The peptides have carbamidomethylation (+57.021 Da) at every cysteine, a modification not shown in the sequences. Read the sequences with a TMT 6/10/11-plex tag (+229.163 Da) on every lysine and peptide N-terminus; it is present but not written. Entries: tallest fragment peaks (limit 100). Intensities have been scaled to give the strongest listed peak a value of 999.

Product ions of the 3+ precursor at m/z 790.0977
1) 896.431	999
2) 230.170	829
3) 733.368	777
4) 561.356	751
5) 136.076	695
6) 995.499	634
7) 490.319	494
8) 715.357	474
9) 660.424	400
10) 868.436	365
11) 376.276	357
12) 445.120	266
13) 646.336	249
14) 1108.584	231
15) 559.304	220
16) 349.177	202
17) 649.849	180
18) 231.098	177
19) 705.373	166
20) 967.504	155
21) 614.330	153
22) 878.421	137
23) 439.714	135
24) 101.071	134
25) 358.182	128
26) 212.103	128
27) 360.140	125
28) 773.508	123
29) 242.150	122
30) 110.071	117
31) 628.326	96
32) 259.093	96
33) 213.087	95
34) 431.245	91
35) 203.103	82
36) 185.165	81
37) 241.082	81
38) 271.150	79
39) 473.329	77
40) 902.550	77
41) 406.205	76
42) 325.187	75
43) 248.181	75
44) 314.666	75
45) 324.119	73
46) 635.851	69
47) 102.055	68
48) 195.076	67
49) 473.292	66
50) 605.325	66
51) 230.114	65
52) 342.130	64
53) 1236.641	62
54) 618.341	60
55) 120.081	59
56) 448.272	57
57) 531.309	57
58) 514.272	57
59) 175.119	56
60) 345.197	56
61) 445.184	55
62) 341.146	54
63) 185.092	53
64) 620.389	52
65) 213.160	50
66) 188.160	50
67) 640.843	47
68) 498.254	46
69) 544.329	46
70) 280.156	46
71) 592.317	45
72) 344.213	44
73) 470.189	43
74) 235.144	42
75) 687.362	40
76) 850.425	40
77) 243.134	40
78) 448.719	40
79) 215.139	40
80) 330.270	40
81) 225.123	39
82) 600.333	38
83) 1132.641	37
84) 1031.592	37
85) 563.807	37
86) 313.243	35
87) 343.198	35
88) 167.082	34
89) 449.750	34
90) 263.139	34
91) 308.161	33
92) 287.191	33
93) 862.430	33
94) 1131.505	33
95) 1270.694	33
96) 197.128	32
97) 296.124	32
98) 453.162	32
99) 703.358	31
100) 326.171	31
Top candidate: GGSQSSYVLQTEELVANK, 99%
Chemical formula: C97[13C]8H172N24[15N]2O35; Precursor error: +1.1 ppm; Intensity explained: 76%; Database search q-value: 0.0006; Protein match: Semenogelin-1 (SEMG1, P04279); Termini: one end was not made by the enzyme
Peaks accounted for: 101.071 (imm Q) | 102.055 (imm E) | 136.076 (imm Y) | 185.165 (internal VL-CO) | 203.103 (internal TE-CO) | 212.103 (internal QT-H2O) | 213.087 (internal TE-H2O) | 213.160 (internal VL) | 215.139 (internal EL-CO) | 225.123 (internal EL-H2O) | 230.114 (internal QT) | 230.170 (tag ion) | 231.098 (internal TE) | 235.144 (internal YV-CO) | 241.082 (internal EE-H2O) | 242.150 (internal LQ) | 243.134 (internal EL) | 259.093 (internal EE) | 263.139 (internal YV) | 287.191 (b1) | 325.187 (internal LQT-H2O) | 342.130 (internal TEE-H2O) | 343.198 (internal LQT) | 344.213 (b2) | 360.140 (internal TEE) | 376.276 (y1) | 431.245 (b3) | 473.292 (y2-NH3) | 490.319 (y2) | 531.309 (a4) | 544.329 (y3-NH3) | 559.304 (b4) | 561.356 (y3) | 618.341 (a5) | 628.326 (b5-H2O) | 646.336 (b5) | 660.424 (y4) | 705.373 (a6) | 715.357 (b6-H2O) | 733.368 (b6) | 773.508 (y5) | 868.436 (a7) | 878.421 (b7-H2O) | 896.431 (b7) | 902.550 (y6) | 967.504 (a8) | 995.499 (b8) | 1031.592 (y7) | 1108.584 (b9) | 1132.641 (y8) | 1236.641 (b10)

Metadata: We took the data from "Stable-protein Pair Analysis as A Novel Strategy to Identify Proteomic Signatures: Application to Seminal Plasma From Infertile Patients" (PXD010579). The sample originates from Homo sapiens. Conditions of this sample: material: seminal plasma. The proteins underwent trypsin digestion. Setup: LTQ Orbitrap Velos, HCD.